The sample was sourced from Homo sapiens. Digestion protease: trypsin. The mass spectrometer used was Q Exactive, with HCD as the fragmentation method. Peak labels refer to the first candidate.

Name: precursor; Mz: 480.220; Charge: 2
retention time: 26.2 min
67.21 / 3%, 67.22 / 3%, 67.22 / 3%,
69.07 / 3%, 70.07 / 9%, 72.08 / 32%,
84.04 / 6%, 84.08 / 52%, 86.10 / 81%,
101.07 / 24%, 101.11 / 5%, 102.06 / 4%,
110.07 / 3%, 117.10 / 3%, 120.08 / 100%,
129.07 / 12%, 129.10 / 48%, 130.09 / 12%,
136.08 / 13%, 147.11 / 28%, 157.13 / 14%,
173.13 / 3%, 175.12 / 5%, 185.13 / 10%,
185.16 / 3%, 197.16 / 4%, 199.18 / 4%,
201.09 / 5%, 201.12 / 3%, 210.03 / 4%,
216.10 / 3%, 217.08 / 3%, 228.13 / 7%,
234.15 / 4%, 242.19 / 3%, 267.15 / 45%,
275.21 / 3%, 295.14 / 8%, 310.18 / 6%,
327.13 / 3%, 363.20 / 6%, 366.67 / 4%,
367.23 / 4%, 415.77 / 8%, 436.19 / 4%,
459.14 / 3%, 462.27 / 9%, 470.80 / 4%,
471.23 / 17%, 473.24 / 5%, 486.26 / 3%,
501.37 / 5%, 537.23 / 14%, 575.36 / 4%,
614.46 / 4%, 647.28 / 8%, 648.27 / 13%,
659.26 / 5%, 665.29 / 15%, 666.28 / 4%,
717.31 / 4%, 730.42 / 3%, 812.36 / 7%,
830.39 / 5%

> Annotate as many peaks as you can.
y1+ at 147.11, y3+ at 436.19, y4+ at 537.23, y5+ at 665.29, y6+ at 812.36, b2+ at 295.14, y1-H2O+ at 129.10, y1-NH3+ at 130.09, y5-H2O+ at 647.28, y5-NH3+ at 648.27, a2+ at 267.15, imm E-H2O at 84.04, imm K-NH3 at 84.08, imm Q at 101.07, imm K at 101.11, imm E at 102.06, imm F at 120.08

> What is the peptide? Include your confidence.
{"FFQTC[Carbamidomethyl]EK": 0.99}

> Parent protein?
Solute carrier family 53 member 1 (XPR1, Q9UBH6), residues 58 to 64.

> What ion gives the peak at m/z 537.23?
m/z 537.23 = y4+; the last 4 residues (TCEK), charge 1+.

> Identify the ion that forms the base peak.
Ion: imm F. m/z: 120.08. Corresponds to the immonium ion of phenylalanine.

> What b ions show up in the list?
b2.